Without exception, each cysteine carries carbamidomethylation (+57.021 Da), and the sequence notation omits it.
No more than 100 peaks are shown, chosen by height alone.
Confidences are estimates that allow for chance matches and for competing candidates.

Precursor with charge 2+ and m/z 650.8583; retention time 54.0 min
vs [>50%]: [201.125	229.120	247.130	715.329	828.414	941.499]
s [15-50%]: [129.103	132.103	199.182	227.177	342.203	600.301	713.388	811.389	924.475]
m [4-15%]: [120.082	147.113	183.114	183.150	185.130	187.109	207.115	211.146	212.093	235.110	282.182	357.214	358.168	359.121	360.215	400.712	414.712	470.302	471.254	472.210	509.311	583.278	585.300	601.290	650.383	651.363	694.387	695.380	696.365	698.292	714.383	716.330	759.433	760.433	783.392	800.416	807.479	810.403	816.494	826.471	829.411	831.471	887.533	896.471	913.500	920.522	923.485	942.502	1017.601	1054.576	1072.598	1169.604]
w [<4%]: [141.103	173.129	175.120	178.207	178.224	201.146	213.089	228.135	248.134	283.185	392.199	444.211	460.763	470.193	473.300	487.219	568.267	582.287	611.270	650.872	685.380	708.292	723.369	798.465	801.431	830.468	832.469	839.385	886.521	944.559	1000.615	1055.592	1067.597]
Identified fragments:
* 132.103 = y1
* 247.130 = y2
* 360.215 = y3
* 473.300 = y4
* 1072.598 = y9
* 229.120 = b2
* 357.214 = b3
* 601.290 = b5
* 715.329 = b6
* 358.168 = b6 2+
* 828.414 = b7
* 414.712 = b7 2+
* 941.499 = b8
* 471.254 = b8 2+
* 1054.576 = b9
* 1169.604 = b10
* 342.203 = y3-H2O
* 583.278 = b5-H2O
* 810.403 = b7-H2O
* 811.389 = b7-NH3
* 923.485 = b8-H2O
* 924.475 = b8-NH3
* 201.125 = a2
* 800.416 = a7
* 913.500 = a8
* 199.182 = IL-CO internal
* 227.177 = IL internal
* 228.135 = NI internal
* 359.121 = DEN internal
* 472.210 = DENI internal
* 487.219 = KDEN internal
* 248.134 = y2 iso1
* 716.330 = b6 iso1
* 801.431 = a7 iso1
* 829.411 = b7 iso1
* 942.502 = b8 iso1
* 1055.592 = b9 iso1
Candidate peptides: {"DIKDENILIDL": "99%"}
Mods: none
Formula: C57H97N13O21
Bonds covered: 8 of 10
Cleavage: one end was not made by the enzyme
Order taken from the database: D1-I2, D4-E5

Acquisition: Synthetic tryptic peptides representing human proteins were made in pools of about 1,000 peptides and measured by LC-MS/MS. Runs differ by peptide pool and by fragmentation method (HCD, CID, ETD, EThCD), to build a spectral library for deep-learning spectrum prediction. Recorded for this sample: run type: standard; material: synthetic tryptic peptide pool. Which instrument and fragmentation? Orbitrap Fusion ETD and HCD. Origin: chemical peptide synthesis.